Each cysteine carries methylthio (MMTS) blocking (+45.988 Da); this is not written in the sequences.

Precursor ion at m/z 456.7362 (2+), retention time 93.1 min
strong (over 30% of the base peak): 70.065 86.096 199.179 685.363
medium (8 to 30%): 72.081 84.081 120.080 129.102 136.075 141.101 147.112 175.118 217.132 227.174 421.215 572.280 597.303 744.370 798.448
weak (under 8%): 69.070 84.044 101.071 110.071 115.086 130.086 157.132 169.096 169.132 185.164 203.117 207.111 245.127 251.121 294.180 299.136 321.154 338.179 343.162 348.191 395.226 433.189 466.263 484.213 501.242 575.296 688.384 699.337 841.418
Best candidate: APFMATFK
Match probability: 99%
Other candidates: nothing close
Elemental formula: C44H65N9O10S; Mass error: +0.4 ppm; Cleavages seen: 7 of 7; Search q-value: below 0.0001; Source protein: Phosphatidylinositol 4-kinase STT4 (STT4, P37297); Position in protein: 1615-1622; Observed mass: 911.458 Da
Fragment assignments:
y1: 147.112
y2: 294.180
y3: 395.226
y4: 466.263
y5: 597.303
y6: 744.370
y7: 841.418
y7^2+: 421.215
b2: 169.096
y1-18: 129.102
y1-17: 130.086
a2: 141.101
immonium P: 70.065
immonium K-17: 84.081
immonium F: 120.080
Probable co-eluting peptide: ILLAYYR, charge 2, m/z 456.27; its peaks: y1 175.118, b2 227.174, y2 338.179, y3 501.242, y4 572.280, y5 685.363, y6 798.448

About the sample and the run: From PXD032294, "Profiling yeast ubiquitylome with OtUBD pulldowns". Taxonomy: Saccharomyces cerevisiae. Sample conditions: material: whole cell lysate, affinity pulldown eluate; medium: YPD; time: mid-exponential phase. Cleaved with trypsin. Instrument used: Q Exactive.